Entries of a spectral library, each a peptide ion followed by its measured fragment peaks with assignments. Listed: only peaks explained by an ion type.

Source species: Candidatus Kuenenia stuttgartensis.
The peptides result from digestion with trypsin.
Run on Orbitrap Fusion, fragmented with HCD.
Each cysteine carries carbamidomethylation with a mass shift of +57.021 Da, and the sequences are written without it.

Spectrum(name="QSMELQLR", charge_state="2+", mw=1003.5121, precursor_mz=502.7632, masses=np.array([876.465, 789.433, 658.392, 640.381, 529.348, 493.761, 459.157, 416.264, 330.113, 288.204, 261.092, 243.135, 215.140, 198.089, 175.120]), heights=np.array([24, 60, 56, 16, 69, 100, 10, 35, 15, 18, 14, 16, 25, 19, 32]), label=["y7", "y6", "y5", "y5-H2O", "y4", "precursor-H2O 2+", "b4-NH3", "y3", "b3-NH3", "y2", "ME internal", "EL internal", "EL-CO internal", "b2-H2O", "y1"])
Reliability: confident, 99%

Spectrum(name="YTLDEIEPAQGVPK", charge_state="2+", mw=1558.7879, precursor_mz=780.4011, masses=np.array([1296.693, 1295.690, 1182.606, 1067.578, 938.536, 825.451, 807.441, 696.408, 622.275, 604.265, 528.317, 493.232, 459.211, 453.248, 400.257, 360.194, 358.163, 354.179, 330.168, 297.157, 265.120, 247.109, 245.078, 244.167, 237.125, 229.120, 226.156, 215.140, 187.145, 136.076, 129.103]), heights=np.array([23, 20, 44, 21, 38, 59, 15, 100, 13, 12, 7, 16, 11, 41, 14, 20, 28, 14, 14, 18, 42, 42, 15, 61, 42, 12, 9, 10, 11, 29, 8]), label=["y12 isotope", "y12", "y11", "y10", "y9", "y8", "y8-H2O", "y7", "b5", "b5-H2O", "y5", "b4", "TLDE internal", "PAQGV internal", "y4", "b3-H2O", "LDE internal", "PAQG internal", "TLD internal", "PAQ internal", "b2", "b2-H2O", "DE internal", "y2", "a2", "LD internal", "y2-H2O", "TL internal", "TL-CO internal", "imm Y", "y1-H2O"])
Reliability: confident, 99%

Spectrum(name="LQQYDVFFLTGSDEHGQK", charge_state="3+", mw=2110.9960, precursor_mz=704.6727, masses=np.array([1365.650, 1218.581, 1071.512, 1053.502, 958.427, 940.417, 926.934, 894.440, 857.379, 800.358, 747.371, 713.325, 598.297, 479.717, 469.254, 407.158, 378.168, 370.210, 332.195, 242.151, 225.125, 120.082]), heights=np.array([25, 33, 48, 9, 100, 9, 9, 17, 70, 19, 11, 10, 15, 14, 18, 14, 10, 9, 13, 38, 16, 58]), label=["y12", "y11", "y10", "y10-H2O", "y9", "y9-H2O", "y16-H2O 2+", "b7", "y8", "y7", "b6", "y6", "y5", "y9 2+", "y4", "QYD internal", "YDV internal", "b3", "y3", "b2", "b2-NH3", "imm F"])
Reliability: confident, 99%

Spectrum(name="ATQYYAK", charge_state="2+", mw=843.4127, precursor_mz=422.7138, masses=np.array([773.386, 672.338, 655.310, 544.280, 381.215, 218.151, 173.093, 155.082, 147.114, 145.098, 136.077, 130.087, 129.103]), heights=np.array([16, 27, 47, 54, 42, 66, 27, 19, 41, 59, 59, 22, 100]), label=["y6", "y5", "y5-NH3", "y4", "y3", "y2", "b2", "b2-H2O", "y1", "a2", "imm Y", "y1-NH3", "y1-H2O"])
Reliability: confident, 99%

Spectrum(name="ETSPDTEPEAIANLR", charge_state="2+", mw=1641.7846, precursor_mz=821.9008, masses=np.array([1412.708, 1325.676, 1228.623, 1113.595, 1012.547, 883.504, 786.451, 742.293, 706.858, 697.852, 663.342, 657.408, 654.337, 613.250, 586.370, 530.212, 512.201, 473.285, 443.179, 442.255, 415.184, 402.248, 401.169, 314.136, 300.121, 296.126, 231.099, 213.088, 185.093]), heights=np.array([3, 15, 7, 14, 15, 100, 3, 3, 3, 2, 15, 7, 5, 3, 5, 4, 6, 11, 11, 5, 3, 2, 4, 8, 7, 6, 3, 12, 3]), label=["y13", "y12", "y11", "y10", "y9", "y8", "y7", "b7-H2O", "y13 2+", "y13-H2O 2+", "y12 2+", "y6", "y12-H2O 2+", "b6-H2O", "y5", "b5", "b5-H2O", "y4", "PDTE internal", "y8 2+", "b4", "y3", "TSPD internal", "PDT internal", "b3-H2O", "PDT-H2O internal", "b2", "b2-H2O", "SP internal"])
Reliability: confident, 99%